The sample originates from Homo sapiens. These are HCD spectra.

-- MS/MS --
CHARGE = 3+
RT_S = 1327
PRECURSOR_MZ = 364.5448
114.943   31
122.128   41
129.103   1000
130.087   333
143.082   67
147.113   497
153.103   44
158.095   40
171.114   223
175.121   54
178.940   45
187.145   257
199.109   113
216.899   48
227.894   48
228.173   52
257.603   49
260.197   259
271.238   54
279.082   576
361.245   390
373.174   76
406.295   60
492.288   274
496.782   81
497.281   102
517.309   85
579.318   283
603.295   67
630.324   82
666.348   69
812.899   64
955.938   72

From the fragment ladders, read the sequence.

The precursor appears at m/z 364.5448 with charge 3+; its neutral mass is 1090.613 Da.

y ladder, starting at 19.018 for water plus a proton, read from the C-terminus:
y1 147.113: +128.095 = K
y2 260.197: +113.084 = L/I
y3 361.245: +101.048 = T
y4 492.288: +131.043 = M
y5 579.318: +87.030 = S
y6 666.348: +87.030 = S
Step from the last y ion to MH+: 425.27 = a stretch that the mass alone does not identify

Together the steps give [gap 425.27]SSMTLK, with each open stretch written as its mass. Mass does not tell L from I, so L stands for either.

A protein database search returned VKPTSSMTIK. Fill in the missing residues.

- VKPT: calculated 425.264, observed 425.27
Total: 1090.606 Da calculated, 1090.613 Da from the precursor.

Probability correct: 99%
Annotation: y1-H2O = 129.103 | y1 = 147.113 | y3 = 361.245 | y1-NH3 = 130.087 | y5 = 579.318 | y4 = 492.288 | y2 = 260.197 | internal-PT-CO = 171.114 | internal-PT = 199.109 | y9++ = 496.782 | internal-PTSS = 373.174 | y6 = 666.348 | b2 = 228.173